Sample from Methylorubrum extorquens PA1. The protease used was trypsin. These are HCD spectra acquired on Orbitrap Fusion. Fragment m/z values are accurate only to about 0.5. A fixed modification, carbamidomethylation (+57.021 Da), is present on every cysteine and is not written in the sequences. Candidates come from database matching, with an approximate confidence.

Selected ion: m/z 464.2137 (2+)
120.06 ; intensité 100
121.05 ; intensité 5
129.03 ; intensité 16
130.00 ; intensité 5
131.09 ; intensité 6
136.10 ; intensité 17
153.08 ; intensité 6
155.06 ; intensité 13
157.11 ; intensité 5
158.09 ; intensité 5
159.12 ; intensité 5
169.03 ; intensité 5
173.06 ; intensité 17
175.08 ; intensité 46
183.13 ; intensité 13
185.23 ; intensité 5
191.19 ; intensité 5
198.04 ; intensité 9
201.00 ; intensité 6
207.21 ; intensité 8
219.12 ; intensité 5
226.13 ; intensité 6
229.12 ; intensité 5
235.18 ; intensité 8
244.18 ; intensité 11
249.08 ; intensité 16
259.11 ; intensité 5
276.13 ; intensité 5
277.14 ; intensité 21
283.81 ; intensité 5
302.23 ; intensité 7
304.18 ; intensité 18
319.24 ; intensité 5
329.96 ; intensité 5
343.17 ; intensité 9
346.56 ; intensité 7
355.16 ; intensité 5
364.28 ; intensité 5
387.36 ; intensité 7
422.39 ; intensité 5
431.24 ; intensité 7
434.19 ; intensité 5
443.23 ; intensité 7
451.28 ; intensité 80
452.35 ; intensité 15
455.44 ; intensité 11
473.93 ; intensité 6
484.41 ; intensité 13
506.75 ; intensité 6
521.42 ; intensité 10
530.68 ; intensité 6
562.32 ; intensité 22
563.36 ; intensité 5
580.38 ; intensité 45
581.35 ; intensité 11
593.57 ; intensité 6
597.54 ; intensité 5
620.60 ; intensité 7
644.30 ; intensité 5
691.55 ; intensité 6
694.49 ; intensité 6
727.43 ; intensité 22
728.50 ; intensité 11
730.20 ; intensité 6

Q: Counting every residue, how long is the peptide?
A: Length: 7 residues.

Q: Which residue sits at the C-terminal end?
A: Arginine (R).

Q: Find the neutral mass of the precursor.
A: 926.413 Da. Working: subtract the proton mass 1.00728 from the m/z, then multiply by 2.

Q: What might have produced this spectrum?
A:
1. EAFEFER (confidence 0.99)

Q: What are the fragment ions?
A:
* 120.06 = imm. F
* 157.11 = y1-H2O
* 173.06 = a2
* 175.08 = y1
* 183.13 = b2-H2O
* 304.18 = y2
* 451.28 = y3
* 452.35 = y3 isotope
* 455.44 = parent-H2O++
* 562.32 = y4-H2O
* 580.38 = y4
* 581.35 = y4 isotope
* 727.43 = y5
* 728.50 = y5 isotope

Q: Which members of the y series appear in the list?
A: y1, y2, y3, y4 and y5.

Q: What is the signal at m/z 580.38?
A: Peak at m/z 580.38, assigned y4: the last 4 residues (EFER), charge 1+.